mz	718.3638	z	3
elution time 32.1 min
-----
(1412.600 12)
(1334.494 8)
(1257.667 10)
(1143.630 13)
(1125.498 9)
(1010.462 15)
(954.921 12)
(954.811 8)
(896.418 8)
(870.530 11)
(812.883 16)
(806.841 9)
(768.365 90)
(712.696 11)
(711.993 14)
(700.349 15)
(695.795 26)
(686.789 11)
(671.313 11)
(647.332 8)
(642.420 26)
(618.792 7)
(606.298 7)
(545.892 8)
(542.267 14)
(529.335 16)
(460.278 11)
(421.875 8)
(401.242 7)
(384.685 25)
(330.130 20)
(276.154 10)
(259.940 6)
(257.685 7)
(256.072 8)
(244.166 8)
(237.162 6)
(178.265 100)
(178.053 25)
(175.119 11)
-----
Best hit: KTSLVIVESADNQPETHER
Estimated confidence: 0.99
Error: -3.0 ppm | Share of listed intensity explained: 47% | Precursor neutral mass: 2152.070 Da | Order not shown by the fragments: K1-V5, S9-A10, T16-E18
Fragment matches:
-----
(1412.600 12) "y12"
(1334.494 8) "?"
(1257.667 10) "b12"
(1143.630 13) "b11"
(1125.498 9) "y9"
(1010.462 15) "y8"
(954.921 12) "?"
(954.811 8) "?"
(896.418 8) "y7"
(870.530 11) "b8"
(812.883 16) "y14^2"
(806.841 9) "?"
(768.365 90) "y6"
(712.696 11) "precursor-NH3^3"
(711.993 14) "?"
(700.349 15) "?"
(695.795 26) "?"
(686.789 11) "?"
(671.313 11) "y5"
(647.332 8) "?"
(642.420 26) "b6"
(618.792 7) "?"
(606.298 7) "?"
(545.892 8) "?"
(542.267 14) "y4"
(529.335 16) "b5"
(460.278 11) "?"
(421.875 8) "?"
(401.242 7) "internal TSLV"
(384.685 25) "y6^2"
(330.130 20) "?"
(276.154 10) "?"
(259.940 6) "?"
(257.685 7) "?"
(256.072 8) "?"
(244.166 8) "?"
(237.162 6) "?"
(178.265 100) "?"
(178.053 25) "?"
(175.119 11) "y1"
-----

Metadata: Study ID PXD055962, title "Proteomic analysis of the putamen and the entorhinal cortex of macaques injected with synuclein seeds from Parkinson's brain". Experimental condition: organism: Papio (baboon). Protease: trypsin. Instrument and fragmentation method: Orbitrap Fusion Lumos, HCD.